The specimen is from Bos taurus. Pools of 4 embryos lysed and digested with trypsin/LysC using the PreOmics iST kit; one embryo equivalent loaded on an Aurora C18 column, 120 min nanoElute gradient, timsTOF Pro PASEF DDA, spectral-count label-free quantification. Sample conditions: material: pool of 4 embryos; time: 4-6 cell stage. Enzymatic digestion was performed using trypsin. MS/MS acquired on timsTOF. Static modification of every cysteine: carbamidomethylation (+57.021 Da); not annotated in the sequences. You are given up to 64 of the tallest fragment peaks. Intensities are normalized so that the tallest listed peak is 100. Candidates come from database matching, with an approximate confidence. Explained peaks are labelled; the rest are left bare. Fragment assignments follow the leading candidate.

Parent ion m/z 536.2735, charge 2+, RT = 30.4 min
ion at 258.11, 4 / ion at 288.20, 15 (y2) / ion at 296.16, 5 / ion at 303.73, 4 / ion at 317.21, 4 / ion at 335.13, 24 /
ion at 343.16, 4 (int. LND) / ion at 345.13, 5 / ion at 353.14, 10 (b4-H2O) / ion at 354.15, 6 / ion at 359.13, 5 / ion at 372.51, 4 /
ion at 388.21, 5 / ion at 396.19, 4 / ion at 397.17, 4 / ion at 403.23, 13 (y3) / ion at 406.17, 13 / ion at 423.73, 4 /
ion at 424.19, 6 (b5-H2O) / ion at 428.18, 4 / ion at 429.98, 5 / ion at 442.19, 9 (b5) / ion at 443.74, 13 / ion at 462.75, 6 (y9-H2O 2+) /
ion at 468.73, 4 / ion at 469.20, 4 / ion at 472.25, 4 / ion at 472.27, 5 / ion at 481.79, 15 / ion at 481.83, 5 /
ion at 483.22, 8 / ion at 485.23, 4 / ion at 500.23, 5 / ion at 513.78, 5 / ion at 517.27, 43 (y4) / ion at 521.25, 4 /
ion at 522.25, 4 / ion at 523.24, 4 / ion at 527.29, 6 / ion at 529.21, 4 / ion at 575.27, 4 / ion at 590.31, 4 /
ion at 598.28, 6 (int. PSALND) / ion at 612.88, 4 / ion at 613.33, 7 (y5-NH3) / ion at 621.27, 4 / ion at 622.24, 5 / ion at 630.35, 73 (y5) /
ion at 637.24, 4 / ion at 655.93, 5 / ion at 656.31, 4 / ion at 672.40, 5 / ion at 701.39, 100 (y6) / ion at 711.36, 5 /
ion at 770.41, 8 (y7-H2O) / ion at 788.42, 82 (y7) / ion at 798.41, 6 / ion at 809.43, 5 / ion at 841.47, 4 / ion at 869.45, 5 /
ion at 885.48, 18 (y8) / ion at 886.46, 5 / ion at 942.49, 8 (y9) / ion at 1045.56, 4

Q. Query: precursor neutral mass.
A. By the relation M = (m/z − 1.00728) × 2, M is 1070.532 Da.

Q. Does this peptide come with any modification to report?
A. No, none to report.

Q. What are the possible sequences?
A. EGPSALNDIR
How sure: 0.99

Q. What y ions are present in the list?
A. y2, y3, y4, y5, y6, y7, y8 and y9.

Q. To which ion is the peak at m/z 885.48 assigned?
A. For m/z 885.48, the assignment is y8: the last 8 residues (PSALNDIR), charge 1+.